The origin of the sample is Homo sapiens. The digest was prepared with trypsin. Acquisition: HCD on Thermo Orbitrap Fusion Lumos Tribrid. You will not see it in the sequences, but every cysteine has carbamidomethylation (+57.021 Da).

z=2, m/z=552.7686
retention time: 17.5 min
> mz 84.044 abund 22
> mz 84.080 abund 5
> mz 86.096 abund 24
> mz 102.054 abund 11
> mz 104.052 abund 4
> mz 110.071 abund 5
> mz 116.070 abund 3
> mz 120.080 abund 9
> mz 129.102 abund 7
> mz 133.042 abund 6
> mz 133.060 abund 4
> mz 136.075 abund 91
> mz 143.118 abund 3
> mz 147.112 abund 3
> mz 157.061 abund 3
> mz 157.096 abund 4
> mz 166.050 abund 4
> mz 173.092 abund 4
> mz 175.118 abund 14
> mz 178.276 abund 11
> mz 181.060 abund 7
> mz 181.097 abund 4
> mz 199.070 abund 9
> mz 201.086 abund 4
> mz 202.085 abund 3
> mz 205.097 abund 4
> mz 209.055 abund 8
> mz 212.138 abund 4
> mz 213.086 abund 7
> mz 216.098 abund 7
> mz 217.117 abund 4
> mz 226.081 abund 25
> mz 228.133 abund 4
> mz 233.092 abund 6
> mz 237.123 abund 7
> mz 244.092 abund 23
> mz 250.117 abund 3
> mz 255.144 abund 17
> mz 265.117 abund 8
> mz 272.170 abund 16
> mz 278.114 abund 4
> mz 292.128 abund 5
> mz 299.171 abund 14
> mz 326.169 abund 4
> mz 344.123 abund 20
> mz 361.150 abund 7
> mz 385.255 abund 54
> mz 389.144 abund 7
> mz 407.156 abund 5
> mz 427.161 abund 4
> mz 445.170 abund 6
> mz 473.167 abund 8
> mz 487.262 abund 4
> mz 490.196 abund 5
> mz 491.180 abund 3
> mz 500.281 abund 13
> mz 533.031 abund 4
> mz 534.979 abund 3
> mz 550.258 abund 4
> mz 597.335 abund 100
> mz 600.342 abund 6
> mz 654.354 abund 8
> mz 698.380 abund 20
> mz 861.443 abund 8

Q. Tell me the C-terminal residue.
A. Arginine, written R.

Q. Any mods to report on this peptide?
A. No, nothing to report.

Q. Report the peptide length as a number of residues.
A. 9 residues in total.

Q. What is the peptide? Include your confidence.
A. ENYTPDLPR
Posterior probability: 0.99

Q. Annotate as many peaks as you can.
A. y1 (175.12) | y2 (272.17) | y3 (385.26) | y4 (500.28) | y5 (597.34) | y5²⁺ (299.17) | y6 (698.38) | y7 (861.44) | b2 (244.09) | b3 (407.16) | y2-NH3 (255.14) | b2-H2O (226.08) | b3-H2O (389.14) | b4-H2O (490.20) | b4-NH3 (491.18) | a1 (102.05) | a2 (216.10) | int. PD (213.09) | int. YT-CO (237.12) | int. NY-CO (250.12) | int. YT (265.12) | int. NY (278.11) | int. PDL (326.17) | imm(E-H2O) (84.04) | imm(L/I) (86.10) | imm(Y) (136.08)

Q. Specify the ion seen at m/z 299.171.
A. m/z 299.171 is labelled y5²⁺, which refers to the last 5 residues (PDLPR), charge 2+.

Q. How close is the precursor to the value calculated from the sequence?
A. The error is -1.9 ppm relative to the theoretical m/z of 552.7696.

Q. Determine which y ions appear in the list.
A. y1, y2, y3, y4, y5, y6 and y7.

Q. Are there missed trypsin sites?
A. It has none.